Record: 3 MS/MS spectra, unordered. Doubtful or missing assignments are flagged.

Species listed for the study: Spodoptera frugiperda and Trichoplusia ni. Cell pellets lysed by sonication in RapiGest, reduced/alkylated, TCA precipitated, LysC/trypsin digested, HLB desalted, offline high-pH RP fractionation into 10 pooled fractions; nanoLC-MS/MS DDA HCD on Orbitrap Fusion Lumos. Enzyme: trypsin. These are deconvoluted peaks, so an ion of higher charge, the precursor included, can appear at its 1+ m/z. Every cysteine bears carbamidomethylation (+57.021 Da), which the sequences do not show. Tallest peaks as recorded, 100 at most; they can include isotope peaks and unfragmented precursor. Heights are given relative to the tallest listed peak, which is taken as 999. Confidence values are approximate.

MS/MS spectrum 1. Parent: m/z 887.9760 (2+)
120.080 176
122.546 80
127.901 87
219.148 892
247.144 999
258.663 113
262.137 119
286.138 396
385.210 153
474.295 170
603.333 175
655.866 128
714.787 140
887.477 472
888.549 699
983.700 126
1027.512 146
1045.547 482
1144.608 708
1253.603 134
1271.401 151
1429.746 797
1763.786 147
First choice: VFVGEVVEEALEVLDK
Est. probability: 0.90
PTMs: none | Formula: C81H131N17O27 | Calculated mass: 1773.9400 Da | Mass error: -1.5 ppm | Observed mass: 1773.937 Da | Order not fixed by the main ion series: V1-F2, G4-V6, E8-L11, V13-L14, D15-K16
Identified fragments: b2 = 247.144; a2 = 219.148; y13 = 1429.746; y10 = 1144.608; y9 = 1045.547; int VGE = 286.138; immonium F = 120.080; y5 = 603.333; y4 = 474.295; int VGEV = 385.210; y9-18 = 1027.512; y2 = 262.137

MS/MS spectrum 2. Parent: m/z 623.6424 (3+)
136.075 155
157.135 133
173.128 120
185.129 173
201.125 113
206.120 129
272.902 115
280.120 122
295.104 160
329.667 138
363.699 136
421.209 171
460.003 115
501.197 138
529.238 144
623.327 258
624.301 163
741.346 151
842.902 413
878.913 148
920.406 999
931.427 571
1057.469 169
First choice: LASVENVVHPLGCSACR
Est. probability: 0.60
Observed mass: 1867.905 Da
Identified fragments: y8 = 920.406; y15^2+ = 842.902; b2 = 185.129; y9 = 1057.469; y9^2+ = 529.238; a2 = 157.135

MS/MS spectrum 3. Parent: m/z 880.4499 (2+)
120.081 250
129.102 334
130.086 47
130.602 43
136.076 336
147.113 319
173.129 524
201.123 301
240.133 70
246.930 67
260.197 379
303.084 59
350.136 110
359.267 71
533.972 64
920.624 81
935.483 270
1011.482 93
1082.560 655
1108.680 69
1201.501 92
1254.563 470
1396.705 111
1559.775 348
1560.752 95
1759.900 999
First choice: SIYGEKFADENFVLK
Est. probability: 0.99
PTMs: none | Formula: C82H122N18O25 | Calculated mass: 1758.8829 Da | Mass error: +1.4 ppm | Observed mass: 1758.885 Da | Order not fixed by the main ion series: S1-I2, G4-K6, A8-D9, E10-N11
Identified fragments: precursor = 1759.900; y9 = 1082.560; a2 = 173.129; b11 = 1254.563; y2 = 260.197; y13 = 1559.775; immonium Y = 136.076; y1-18 = 129.102; y1 = 147.113; b2 = 201.123; y8 = 935.483; immonium F = 120.081; y12 = 1396.705; int YGE = 350.136; b9 = 1011.482; y3 = 359.267; y1-17 = 130.086